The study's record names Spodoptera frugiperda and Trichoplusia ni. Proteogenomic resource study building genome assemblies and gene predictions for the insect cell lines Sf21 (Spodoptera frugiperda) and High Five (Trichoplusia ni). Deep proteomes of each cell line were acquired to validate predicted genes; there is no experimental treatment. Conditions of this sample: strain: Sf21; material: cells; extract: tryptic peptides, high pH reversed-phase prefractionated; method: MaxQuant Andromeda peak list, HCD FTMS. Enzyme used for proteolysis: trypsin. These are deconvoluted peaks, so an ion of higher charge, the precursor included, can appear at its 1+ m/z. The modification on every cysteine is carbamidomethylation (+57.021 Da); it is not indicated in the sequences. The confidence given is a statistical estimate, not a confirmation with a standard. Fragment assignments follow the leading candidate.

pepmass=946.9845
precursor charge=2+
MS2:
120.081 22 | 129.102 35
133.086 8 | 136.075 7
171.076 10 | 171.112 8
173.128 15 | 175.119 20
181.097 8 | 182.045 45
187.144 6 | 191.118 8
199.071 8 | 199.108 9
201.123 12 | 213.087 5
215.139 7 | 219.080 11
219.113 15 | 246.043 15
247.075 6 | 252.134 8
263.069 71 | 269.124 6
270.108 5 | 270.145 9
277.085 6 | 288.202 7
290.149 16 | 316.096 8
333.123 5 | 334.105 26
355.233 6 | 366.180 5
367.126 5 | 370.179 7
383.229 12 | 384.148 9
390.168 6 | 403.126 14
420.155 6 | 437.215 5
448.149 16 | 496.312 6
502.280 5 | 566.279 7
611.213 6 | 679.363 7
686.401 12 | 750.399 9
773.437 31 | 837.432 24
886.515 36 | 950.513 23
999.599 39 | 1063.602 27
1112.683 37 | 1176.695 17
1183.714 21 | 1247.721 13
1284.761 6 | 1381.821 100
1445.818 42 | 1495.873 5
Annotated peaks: y1 +R 175.12, y2 +L 288.20, y4 +MM(ox) 566.28, y5 +I 679.36, y6 +A 750.40, y7 +S 837.43, y8 +L 950.51, y9 +L 1063.60, y10 +L 1176.70, y11 +A 1247.72, y13 +PT 1445.82, b2 +DM(ox) 263.07, b3 +A 334.11, b4 +N 448.15, y4-64 502.28, y6-64 686.40, y7-64 773.44, y8-64 886.52, y9-64 999.60, y10-64 1112.68, y11-64 1183.71, y13-64 1381.82, y14-64 1495.87, b2-64 199.07, b3-64 270.11, b3-18 316.10, a4 420.16, internal PTA-18 252.13, internal PTA 270.15, internal M(ox)AN 333.12, internal PTAL 383.23, internal PTALL 496.31
Ranking:
- DM(ox)ANPTALLLSAIMM(ox)LR | 0.50
- DM(ox)ANPTALLLSAIM(ox)MLR | 0.50